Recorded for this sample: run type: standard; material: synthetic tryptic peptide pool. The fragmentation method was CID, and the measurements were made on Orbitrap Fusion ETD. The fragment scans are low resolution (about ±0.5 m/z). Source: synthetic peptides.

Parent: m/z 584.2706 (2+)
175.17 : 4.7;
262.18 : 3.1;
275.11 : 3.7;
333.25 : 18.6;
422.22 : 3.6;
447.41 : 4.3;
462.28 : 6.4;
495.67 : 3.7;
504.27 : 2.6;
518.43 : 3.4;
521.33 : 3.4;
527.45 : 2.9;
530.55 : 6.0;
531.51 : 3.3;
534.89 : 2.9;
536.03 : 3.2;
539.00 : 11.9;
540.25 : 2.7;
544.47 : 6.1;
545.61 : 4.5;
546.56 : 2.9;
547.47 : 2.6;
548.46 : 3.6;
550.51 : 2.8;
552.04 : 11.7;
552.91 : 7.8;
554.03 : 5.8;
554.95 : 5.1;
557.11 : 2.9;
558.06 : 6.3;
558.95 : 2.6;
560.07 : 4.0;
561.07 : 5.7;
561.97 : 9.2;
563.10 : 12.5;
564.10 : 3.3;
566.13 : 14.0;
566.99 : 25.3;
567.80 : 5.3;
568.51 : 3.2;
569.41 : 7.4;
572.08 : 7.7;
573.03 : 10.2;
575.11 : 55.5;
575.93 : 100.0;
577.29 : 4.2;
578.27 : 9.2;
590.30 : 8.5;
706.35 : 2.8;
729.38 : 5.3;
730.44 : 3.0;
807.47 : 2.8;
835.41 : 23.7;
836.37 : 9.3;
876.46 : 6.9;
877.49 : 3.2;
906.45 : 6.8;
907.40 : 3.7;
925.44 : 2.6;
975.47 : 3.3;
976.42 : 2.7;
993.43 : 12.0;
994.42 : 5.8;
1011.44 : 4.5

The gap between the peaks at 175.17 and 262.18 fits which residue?
Observed 87.01, residue mass 87.03, matched to serine (S).

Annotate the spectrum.
175.17 y1 | 262.18 y2 | 275.11 b2 | 333.25 y3 | 422.22 b3 | 462.28 y4 | 504.27 y8++ | 575.11 prec-H2O++ | 578.27 b4 | 590.30 y5 | 706.35 b5 | 729.38 y6-NH3 | 730.44 y6-NH3 13C | 835.41 b6 | 836.37 b6 13C | 876.46 y7-NH3 | 877.49 y7-NH3 13C | 906.45 b7 | 907.40 b7 13C | 975.47 b8-H2O | 993.43 b8 | 994.42 b8 13C

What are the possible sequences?
C(+57.02)NFRQEASR (confidence 0.99)

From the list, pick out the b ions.
b2, b3, b4, b5, b6, b7 and b8.